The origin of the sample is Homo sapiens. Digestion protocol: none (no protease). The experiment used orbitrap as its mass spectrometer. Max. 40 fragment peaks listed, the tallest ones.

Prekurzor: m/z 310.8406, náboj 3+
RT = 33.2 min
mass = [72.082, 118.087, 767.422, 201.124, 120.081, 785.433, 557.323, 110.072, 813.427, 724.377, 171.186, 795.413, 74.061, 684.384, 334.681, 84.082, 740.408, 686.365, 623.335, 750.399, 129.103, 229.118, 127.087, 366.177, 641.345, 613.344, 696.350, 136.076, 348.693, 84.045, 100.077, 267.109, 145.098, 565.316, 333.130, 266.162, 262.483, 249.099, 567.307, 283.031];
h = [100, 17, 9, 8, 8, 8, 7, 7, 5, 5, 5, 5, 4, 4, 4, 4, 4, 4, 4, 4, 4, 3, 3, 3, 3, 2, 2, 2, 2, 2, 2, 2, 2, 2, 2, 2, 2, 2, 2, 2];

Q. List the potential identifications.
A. VEHKFTAV
Certainty: firm, 98%

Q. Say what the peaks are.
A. Imm-V (72.082), Imm-T (74.061), Imm-E-H2O (84.045), Imm-K-NH3 (84.082), y1-H2O+ (100.077), Imm-H (110.072), y1+ (118.087), Imm-F (120.081), a2+ (201.124), b2+ (229.118), EH-H2O internal (249.099), HK internal (266.162), EH internal (267.109), b3+ (366.177), a5+ (613.344), b5-H2O+ (623.335), b5+ (641.345), y6-H2O+ (684.384), b6-H2O+ (724.377), a7+ (785.433), b7-H2O+ (795.413), b7+ (813.427)